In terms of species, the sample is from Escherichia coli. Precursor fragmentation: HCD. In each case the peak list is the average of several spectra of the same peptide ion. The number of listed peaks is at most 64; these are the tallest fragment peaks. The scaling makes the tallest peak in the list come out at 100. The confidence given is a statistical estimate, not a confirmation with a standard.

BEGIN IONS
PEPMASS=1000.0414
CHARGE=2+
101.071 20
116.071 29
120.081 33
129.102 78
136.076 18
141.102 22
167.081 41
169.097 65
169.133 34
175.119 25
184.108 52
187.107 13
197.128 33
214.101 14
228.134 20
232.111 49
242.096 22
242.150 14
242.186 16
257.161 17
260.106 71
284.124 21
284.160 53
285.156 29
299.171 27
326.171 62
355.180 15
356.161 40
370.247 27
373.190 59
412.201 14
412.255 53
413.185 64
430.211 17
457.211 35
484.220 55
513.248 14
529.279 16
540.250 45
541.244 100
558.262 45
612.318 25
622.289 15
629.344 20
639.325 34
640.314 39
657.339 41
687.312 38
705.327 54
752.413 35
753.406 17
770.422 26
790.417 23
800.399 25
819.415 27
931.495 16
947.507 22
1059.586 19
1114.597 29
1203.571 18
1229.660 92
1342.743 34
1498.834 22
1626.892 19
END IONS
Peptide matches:
1. QMLGAGVIPVEMTFLKPAP | very high
PTMs: none; Molecular formula: C92H151N21O24S2; Calculated mass: 1998.0682 Da; Share of listed intensity explained: 72%; Bond coverage: 10 of 18; Protein: Uncharacterized lipoprotein GfcB (gfcB, P75884); Stretches of unproven order: Q1-M2, G6-V7, P9-L15
Labelled peaks: 116.071 [y1], 187.107 [y2], 284.160 [y3], 412.255 [y4], 1229.660 [y11], 1342.743 [y12], 1498.834 [y14], 1626.892 [y16], 260.106 [b2], 373.190 [b3], 430.211 [b4], 657.339 [b7], 770.422 [b8], 169.097 [y2-H2O], 1114.597 [y10-H2O], 242.096 [b2-H2O], 355.180 [b3-H2O], 356.161 [b3-NH3], 412.201 [b4-H2O], 413.185 [b4-NH3], 484.220 [b5-NH3], 541.244 [b6-NH3], 639.325 [b7-H2O], 640.314 [b7-NH3], 752.413 [b8-H2O], 101.071 [a1], 232.111 [a2], 629.344 [a7], 169.133 [internal-PV-CO], 197.128 [internal-PV], 228.134 [internal-AGV], 242.150 [internal-LGA], 242.186 [internal-LK], 285.156 [internal-GAGV], 299.171 [internal-LGAG], 326.171 [internal-PVE], 457.211 [internal-PVEM], 558.262 [internal-PVEMT], 705.327 [internal-PVEMTF], 120.081 [imm(F)], 753.406 [b8-H2O 13C]